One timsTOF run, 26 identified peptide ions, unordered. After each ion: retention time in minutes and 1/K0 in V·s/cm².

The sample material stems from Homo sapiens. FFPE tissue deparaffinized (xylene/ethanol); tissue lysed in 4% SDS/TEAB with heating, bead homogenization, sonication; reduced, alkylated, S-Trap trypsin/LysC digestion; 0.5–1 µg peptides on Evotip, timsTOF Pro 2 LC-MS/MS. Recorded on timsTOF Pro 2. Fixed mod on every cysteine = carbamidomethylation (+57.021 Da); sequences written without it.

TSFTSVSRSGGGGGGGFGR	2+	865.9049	29.2	1.078
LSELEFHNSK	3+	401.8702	19.4	0.727
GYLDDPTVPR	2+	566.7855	32.9	0.879
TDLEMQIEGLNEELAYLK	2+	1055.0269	83.2	1.191
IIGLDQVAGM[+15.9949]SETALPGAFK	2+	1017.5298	66.8	1.174
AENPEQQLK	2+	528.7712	10.7	0.869
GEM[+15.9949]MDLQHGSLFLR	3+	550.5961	48.5	0.809
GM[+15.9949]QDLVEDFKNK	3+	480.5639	29.2	0.779
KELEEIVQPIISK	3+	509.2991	45.5	0.825
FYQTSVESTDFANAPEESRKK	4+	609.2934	28.4	0.854
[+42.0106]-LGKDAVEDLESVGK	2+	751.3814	56.1	1.020
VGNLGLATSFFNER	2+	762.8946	66.9	1.037
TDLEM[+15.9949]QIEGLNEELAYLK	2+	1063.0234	83.3	1.199
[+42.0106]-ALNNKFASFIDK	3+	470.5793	54.7	0.754
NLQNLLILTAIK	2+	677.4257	75.2	0.978
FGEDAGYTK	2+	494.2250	13.6	0.815
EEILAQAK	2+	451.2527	14.7	0.809
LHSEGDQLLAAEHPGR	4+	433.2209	20.5	0.768
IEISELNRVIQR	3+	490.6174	47.0	0.807
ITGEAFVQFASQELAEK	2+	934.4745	74.6	1.174
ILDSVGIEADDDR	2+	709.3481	36.0	0.987
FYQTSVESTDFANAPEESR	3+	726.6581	41.7	0.988
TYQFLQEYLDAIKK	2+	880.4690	69.7	1.130
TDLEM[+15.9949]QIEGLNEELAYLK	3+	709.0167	83.9	0.954
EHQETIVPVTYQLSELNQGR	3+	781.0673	54.6	0.945
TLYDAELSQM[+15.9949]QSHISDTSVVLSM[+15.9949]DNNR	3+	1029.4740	54.7	1.216